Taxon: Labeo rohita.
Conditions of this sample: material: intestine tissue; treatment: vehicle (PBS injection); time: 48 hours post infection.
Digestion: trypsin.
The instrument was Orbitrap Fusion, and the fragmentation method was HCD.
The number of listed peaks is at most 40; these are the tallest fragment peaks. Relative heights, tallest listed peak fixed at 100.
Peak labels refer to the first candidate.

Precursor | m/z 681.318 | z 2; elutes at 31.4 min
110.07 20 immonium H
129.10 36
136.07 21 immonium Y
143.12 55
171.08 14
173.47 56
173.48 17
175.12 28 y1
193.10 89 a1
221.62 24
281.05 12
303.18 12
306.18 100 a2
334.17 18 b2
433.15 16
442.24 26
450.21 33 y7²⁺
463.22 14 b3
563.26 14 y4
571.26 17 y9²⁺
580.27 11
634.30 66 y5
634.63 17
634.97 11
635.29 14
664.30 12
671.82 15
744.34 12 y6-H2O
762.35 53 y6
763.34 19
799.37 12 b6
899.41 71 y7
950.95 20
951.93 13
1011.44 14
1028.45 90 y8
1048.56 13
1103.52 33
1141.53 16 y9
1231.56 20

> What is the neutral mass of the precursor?
The neutral mass is 1360.621 Da, from (m/z − 1.00728) × 2.

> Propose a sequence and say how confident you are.
(cam)-YLEHQAMQER
Confidence: 0.85
Other candidates: something else (prob. 0.15)

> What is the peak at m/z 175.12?
m/z 175.12 corresponds to y1, i.e. the last residue (R), charge 1+.

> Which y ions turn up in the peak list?
y1, y4, y5, y6, y7, y8 and y9.